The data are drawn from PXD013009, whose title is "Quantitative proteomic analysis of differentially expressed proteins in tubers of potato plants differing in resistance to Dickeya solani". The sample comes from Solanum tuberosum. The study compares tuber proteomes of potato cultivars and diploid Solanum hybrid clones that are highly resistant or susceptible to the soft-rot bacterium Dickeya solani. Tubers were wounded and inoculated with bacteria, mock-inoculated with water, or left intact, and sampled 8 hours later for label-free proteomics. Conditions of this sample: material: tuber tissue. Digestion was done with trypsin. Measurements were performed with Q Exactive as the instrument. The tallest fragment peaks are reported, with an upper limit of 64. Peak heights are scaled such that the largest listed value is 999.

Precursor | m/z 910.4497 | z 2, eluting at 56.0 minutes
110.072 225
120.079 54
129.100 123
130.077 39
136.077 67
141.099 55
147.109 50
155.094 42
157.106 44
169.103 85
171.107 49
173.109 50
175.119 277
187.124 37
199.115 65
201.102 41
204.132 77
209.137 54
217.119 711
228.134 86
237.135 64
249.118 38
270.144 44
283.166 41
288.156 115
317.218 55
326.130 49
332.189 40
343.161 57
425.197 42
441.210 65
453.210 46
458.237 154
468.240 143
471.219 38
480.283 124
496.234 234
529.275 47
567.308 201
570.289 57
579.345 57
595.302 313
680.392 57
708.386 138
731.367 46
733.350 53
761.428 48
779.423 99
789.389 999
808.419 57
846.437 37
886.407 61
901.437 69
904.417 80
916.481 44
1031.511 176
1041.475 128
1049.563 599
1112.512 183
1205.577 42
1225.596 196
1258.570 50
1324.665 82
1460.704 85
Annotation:
ion	m/z
y1 +R	175.119
y4 +PAD	458.237
y5 +A	529.275
y7 +PY	789.389
y8 +D	904.417
y9 +H	1041.475
y10 +A	1112.512
y11 +I	1225.596
y12 +V	1324.665
y13^2 +H	731.367
b3 +GLG	228.134
b5 +MH	496.234
b6 +V	595.302
b7 +I	708.386
b8 +A	779.423
b9 +H	916.481
b10 +D	1031.511
y4-17	441.210
y8-18	886.407
a5	468.240
a6	567.308
a7	680.392
parent-18^2	901.437
int HV	237.135
int GMH	326.130
int GMHV	425.197
immonium H	110.072
immonium Y	136.077
First choice: GLGMHVIAHDPYAPADR - very strong
Modifications: none; Theoretical neutral mass: 1818.8835 Da; Error: +0.7 ppm; Explained intensity: 57%; Backbone bonds with an ion: 11 of 16; Observed mass: 1818.885 Da